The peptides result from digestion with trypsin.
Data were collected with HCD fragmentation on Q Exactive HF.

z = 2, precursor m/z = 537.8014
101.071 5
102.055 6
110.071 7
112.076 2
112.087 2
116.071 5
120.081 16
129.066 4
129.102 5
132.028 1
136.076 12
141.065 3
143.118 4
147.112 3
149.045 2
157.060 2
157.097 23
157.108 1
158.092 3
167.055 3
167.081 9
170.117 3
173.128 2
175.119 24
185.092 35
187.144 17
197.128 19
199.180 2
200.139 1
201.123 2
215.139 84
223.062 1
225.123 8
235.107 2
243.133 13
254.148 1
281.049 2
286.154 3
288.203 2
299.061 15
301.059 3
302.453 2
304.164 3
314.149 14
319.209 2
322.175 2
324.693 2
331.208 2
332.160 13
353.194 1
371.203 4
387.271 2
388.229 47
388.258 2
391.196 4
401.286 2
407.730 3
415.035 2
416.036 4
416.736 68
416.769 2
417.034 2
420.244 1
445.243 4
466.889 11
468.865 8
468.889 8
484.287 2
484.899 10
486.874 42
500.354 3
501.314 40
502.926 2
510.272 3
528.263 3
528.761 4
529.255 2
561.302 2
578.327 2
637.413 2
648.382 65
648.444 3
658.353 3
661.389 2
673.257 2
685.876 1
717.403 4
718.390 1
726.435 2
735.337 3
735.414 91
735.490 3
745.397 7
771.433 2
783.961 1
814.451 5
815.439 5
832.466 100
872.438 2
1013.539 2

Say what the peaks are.
175.12 [y1 +R] | 331.21 [y2 +K(fo)] | 388.23 [y3 +G] | 501.31 [y4 +L] | 648.38 [y5 +F] | 324.69 [y5++] | 735.41 [y6 +S] | 832.47 [y7 +P] | 416.74 [y7++] | 243.13 [b2 +EL] | 157.11 [y1-H2O] | 158.09 [y1-NH3] | 371.20 [y3-NH3] | 484.29 [y4-NH3] | 717.40 [y6-H2O] | 718.39 [y6-NH3] | 814.45 [y7-H2O] | 815.44 [y7-NH3] | 407.73 [y7-H2O++] | 225.12 [b2-H2O] | 322.18 [b3-H2O] | 102.06 [a1] | 215.14 [a2] | 157.10 [int PS-CO] | 167.08 [int PS-H2O] | 185.09 [int PS] | 235.11 [int SF] | 314.15 [int PSF-H2O] | 332.16 [int PSF] | 445.24 [int LPSF] | 658.35 [int PSFLGK(fo)] | 112.09 [immonium R-NH3] | 120.08 [immonium F]

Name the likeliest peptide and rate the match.
ELPSFLGK(fo)R
Confidence: 90%

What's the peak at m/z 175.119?
m/z: 175.119 | Ion: y1 | Description: the last residue (R), charge 1+